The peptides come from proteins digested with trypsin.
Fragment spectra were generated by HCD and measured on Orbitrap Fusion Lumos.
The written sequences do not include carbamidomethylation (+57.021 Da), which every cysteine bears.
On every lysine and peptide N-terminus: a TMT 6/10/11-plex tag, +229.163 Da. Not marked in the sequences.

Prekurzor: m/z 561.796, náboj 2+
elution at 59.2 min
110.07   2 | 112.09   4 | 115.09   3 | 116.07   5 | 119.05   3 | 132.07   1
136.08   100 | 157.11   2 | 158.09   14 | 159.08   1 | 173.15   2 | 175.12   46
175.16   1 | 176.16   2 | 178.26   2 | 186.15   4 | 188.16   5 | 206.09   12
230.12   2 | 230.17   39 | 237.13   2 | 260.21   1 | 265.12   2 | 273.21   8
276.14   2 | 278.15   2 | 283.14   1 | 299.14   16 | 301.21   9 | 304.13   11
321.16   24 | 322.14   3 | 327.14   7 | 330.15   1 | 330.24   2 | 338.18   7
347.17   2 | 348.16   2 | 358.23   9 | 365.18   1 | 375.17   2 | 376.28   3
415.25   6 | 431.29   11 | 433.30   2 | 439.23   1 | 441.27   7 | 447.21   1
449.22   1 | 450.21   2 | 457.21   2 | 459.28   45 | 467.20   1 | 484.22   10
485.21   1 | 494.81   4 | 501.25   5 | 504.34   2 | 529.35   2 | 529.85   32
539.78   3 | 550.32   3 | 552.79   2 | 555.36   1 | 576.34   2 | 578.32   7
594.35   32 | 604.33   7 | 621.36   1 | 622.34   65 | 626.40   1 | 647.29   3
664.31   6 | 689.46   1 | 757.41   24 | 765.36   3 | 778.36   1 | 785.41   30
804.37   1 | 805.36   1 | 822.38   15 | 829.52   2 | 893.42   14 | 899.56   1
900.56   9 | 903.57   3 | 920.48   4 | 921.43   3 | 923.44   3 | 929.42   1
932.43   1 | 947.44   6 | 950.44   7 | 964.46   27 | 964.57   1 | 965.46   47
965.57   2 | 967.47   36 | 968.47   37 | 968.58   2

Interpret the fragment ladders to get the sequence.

The precursor at m/z 561.796, charge 2+, has a neutral mass of 1121.577 Da.

Take water plus a proton (19.018) as the start and read the y series from the C-terminus:
y1 175.12: +156.10 = R
y2 338.18: +163.06 = Y
y3 501.25: +163.07 = Y
y4 664.31: +163.06 = Y
y5 765.36: +101.05 = T
y6 822.38: +57.02 = G
Gap from the last y ion to MH+: 300.20 = A with the terminal +229.16

b ions, from the N-terminus, starting at a proton (1.007):
b1 301.21: +300.20 = A with the terminal +229.16
b2 358.23: +57.02 = G
b3 459.28: +101.05 = T
b4 622.34: +163.06 = Y
b5 785.41: +163.07 = Y
Spacing between the final b ion and MH+ minus water: 319.16 = a gap that fits R + Y (order open)

The peptide matched here is AGTYYYR; its mass is calculated as 1121.571 Da.

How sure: confident, 99%
Explained peaks:
112.09: imm R-NH3
136.08: imm Y
157.11: y1-H2O
158.09: y1-NH3
159.08: internal GT
175.12: y1
230.17: intact tag
237.13: internal TY-CO
265.12: internal TY
273.21: a1
299.14: internal YY-CO
301.21: b1
304.13: internal GTY-H2O
321.16: y2-NH3
322.14: internal GTY
327.14: internal YY
330.24: a2
338.18: y2
358.23: b2
431.29: a3
441.27: b3-H2O
459.28: b3
484.22: y3-NH3
485.21: internal GTYY
501.25: y3
552.79: p-H2O 2+
594.35: a4
604.33: b4-H2O
622.34: b4
647.29: y4-NH3
664.31: y4
757.41: a5
765.36: y5
785.41: b5
804.37: y6-H2O
805.36: y6-NH3
822.38: y6